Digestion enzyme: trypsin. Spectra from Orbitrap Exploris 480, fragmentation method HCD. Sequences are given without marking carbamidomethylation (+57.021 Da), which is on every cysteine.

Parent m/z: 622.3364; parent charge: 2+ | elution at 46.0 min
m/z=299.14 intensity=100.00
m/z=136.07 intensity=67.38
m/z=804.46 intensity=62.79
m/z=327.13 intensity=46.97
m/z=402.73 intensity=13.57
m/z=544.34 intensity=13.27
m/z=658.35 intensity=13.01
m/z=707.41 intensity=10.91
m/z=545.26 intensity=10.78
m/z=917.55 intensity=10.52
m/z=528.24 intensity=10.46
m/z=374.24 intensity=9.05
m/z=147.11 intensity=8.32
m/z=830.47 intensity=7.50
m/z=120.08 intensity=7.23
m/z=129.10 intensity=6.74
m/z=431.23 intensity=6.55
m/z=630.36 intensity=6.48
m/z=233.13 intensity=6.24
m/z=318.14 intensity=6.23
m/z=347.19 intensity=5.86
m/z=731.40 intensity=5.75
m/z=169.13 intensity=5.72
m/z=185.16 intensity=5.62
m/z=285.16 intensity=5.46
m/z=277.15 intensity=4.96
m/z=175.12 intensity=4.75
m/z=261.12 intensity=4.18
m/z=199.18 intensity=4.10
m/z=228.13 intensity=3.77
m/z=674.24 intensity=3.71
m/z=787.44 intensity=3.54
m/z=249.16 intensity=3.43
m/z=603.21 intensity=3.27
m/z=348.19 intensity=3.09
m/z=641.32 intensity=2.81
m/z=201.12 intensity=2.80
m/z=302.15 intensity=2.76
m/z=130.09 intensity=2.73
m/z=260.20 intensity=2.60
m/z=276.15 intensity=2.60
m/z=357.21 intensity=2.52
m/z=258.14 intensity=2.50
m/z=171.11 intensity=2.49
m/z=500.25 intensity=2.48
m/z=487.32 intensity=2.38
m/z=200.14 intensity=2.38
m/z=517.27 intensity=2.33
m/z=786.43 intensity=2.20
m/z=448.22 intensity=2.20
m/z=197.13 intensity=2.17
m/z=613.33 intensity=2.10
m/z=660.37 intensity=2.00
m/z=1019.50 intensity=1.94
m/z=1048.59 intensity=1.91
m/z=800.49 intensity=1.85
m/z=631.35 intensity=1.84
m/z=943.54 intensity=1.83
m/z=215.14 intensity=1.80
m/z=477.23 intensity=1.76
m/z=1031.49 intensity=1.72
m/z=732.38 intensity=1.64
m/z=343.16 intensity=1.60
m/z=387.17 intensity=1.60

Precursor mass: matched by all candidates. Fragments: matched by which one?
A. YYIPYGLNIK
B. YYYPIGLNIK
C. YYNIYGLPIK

A fits best. Matches (b and y ions) = 10 for A, 7 for B and 4 for C.

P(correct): 0.99
Assigned peaks:
y1-H2O: 129.10
y1-NH3: 130.09
immonium Y: 136.07
y1: 147.11
int GL: 171.11
int LN-CO: 200.14
int LN: 228.13
int PY-CO: 233.13
int YI-CO: 249.16
y2: 260.20
int PY: 261.12
int YI: 277.15
int GLN: 285.16
a2: 299.14
int PYG: 318.14
b2: 327.13
y3-NH3: 357.21
y3: 374.24
y7++: 402.73
int IPYG: 431.23
int YGLN: 448.22
y4: 487.32
y5: 544.34
prec-H2O++: 613.33
int PYGLNI: 658.35
y6: 707.41
y7-NH3: 787.44
y7: 804.46
y8: 917.55